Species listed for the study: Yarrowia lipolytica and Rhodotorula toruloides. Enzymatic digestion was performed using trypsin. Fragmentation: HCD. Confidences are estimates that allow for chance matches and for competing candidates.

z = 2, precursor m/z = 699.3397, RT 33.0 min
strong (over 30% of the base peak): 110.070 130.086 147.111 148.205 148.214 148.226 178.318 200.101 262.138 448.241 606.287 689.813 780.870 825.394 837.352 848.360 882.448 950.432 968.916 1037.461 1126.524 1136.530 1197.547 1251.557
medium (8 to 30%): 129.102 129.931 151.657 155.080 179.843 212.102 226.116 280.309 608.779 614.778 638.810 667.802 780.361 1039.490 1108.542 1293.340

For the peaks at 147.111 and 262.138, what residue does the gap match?
A difference of 115.027 is observed; it matches aspartate (D), residue mass 115.027.

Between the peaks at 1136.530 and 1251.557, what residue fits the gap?
The spacing comes out at 115.027. That corresponds to aspartate (D), residue mass 115.027.

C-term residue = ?
That is lysine (K).

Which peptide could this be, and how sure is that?
#1 RMYEQEISVDK | 99%

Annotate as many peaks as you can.
129.10 [y1-H2O+], 130.09 [y1-NH3+], 147.11 [y1+], 262.14 [y2+], 448.24 [y4+], 837.35 [b6+], 950.43 [b7+], 1037.46 [b8+], 1108.54 [a9+], 1136.53 [b9+], 1251.56 [b10+]